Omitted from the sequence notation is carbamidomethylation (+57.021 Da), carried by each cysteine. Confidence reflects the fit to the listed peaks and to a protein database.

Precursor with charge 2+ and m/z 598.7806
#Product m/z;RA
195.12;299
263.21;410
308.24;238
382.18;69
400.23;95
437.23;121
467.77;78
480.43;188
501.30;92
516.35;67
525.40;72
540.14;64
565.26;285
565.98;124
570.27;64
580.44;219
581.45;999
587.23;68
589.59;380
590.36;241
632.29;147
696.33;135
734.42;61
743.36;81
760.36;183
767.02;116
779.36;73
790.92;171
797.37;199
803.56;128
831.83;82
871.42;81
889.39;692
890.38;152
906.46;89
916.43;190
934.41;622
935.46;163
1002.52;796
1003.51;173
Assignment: GHIEQMTHPF [0.99]
PTMs: none
Formula: C53H77N15O15S
Bond coverage: 9 of 9
Protein: Low-density lipoprotein receptor-related protein 2 (LRP2, P98164)
Protein's organism: Homo sapiens
Measured neutral mass: 1195.547 Da
Stretches of unproven order: none
Ions assigned: y2 +PF at 263.21; y3 +H at 400.23; y4 +T at 501.30; y5 +M at 632.29; y6 +Q at 760.36; y7 +E at 889.39; y8 +I at 1002.52; y9 2+ +H at 570.27; b2 +GH at 195.12; b3 +I at 308.24; b4 +E at 437.23; b5 +Q at 565.26; b6 +M at 696.33; b7 +T at 797.37; b8 +H at 934.41; b8 2+ at 467.77; b9 2+ +P at 516.35; y3-H2O at 382.18; y6-NH3 at 743.36; y7-H2O at 871.42; b7-H2O at 779.36; b8-H2O at 916.43; a8 at 906.46; precursor-H2O 2+ at 589.59; y7 iso1 at 890.38; b8 iso1 at 935.46; y8 iso1 at 1003.51

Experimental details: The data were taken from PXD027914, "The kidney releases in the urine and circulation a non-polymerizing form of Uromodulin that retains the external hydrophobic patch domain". Sample source (organism): Homo sapiens. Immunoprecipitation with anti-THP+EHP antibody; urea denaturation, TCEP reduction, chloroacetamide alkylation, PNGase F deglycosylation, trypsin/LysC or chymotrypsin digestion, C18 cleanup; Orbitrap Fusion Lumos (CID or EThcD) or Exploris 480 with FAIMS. Recorded for this sample: method: Orbitrap Fusion Lumos, chymotrypsin digest, CID. The sample was digested using chymotrypsin. Method used for fragmentation: CID. MS2 resolution: low (0.5 m/z tolerance).